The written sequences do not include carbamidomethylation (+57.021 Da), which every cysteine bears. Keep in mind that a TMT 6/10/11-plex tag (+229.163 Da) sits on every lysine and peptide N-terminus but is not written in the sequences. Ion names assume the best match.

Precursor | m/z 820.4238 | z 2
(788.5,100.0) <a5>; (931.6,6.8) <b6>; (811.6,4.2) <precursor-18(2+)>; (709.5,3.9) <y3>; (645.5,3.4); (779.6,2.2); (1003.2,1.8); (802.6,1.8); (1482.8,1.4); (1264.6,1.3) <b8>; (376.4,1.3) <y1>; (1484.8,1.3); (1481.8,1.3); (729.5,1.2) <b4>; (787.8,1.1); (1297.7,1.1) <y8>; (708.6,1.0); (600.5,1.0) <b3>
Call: IQEESDM[+15.9949]WK, probability 0.90
Elemental formula: C66[13C]8H116N14[15N]2O23S; Theoretical neutral mass: 1638.8329 Da; Precursor mass error: +0.1 ppm; Bonds covered: 5 of 8; Species: Homo sapiens

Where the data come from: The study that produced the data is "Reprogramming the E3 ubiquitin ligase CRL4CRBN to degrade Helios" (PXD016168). The sample was sourced from Homo sapiens. Conditions of this sample: run type: fraction series; strain: Jurkat; material: cells; health: T-cell acute lymphoblastic leukemia cell line; time: 4 hours; tmt channels: vehicle (DMSO) x3, ALV1 1 µM, ALV2 1 µM; fraction: 15. Proteolysis: trypsin. Instrument used: Orbitrap Fusion Lumos. Fragmentation used: CID. Expect fragment mass errors of up to 0.5 m/z.